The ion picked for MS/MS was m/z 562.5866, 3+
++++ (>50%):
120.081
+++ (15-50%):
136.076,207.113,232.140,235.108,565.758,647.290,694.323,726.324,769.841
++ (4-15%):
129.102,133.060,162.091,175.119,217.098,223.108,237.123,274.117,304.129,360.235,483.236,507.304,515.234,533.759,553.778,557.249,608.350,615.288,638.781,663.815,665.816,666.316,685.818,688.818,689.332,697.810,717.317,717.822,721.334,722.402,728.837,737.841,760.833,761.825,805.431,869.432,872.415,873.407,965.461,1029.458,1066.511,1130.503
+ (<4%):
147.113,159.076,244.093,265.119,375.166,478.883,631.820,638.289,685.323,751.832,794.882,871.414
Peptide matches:
1) FSGTYTC[+57.0215]M[+15.9949]NTFKGR | almost certain
Modified residues: carbamidomethylation on C7 and oxidation on M8
Precursor mass error: +2.5 ppm
Backbone bonds with an ion: 12 of 13
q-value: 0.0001
Observed mass: 1684.738 Da
Order not fixed by the main ion series: M8-N9
Labelled peaks:
mz,ion
120.081,immonium F
136.076,immonium Y
159.076,int. GT
175.119,y1
207.113,a2
217.098,b2-H2O
232.140,y2
235.108,b2
237.123,int. TY-CO
265.119,int. TY
274.117,b3-H2O
360.235,y3
375.166,b4-H2O
483.236,y8-CH4SO²⁺
507.304,y4
515.234,y8²⁺
533.759,y9-CH4SO²⁺
557.249,y9-NH3²⁺
565.758,y9²⁺
608.350,y5
615.288,y10-CH4SO²⁺
638.289,y10-H2O²⁺
638.781,y10-NH3²⁺
647.290,y10²⁺
665.816,y11-CH4SO²⁺
666.316,y11-CH4SO²⁺ 13C
694.323,y12-CH4SO²⁺
697.810,y11²⁺
717.317,y12-H2O²⁺
717.822,y12-H2O²⁺ 13C
726.324,y12²⁺
737.841,y13-CH4SO²⁺
760.833,y13-H2O²⁺
769.841,y13²⁺
805.431,y7-CH4SO
869.432,y7
965.461,y8-CH4SO
1029.458,y8
1066.511,y9-CH4SO
1130.503,y9

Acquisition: Recorded for this sample: run type: standard; material: synthetic tryptic peptide pool. Instrument: Orbitrap Fusion ETD (fragmentation by HCD). These are synthetic peptides, not a digest.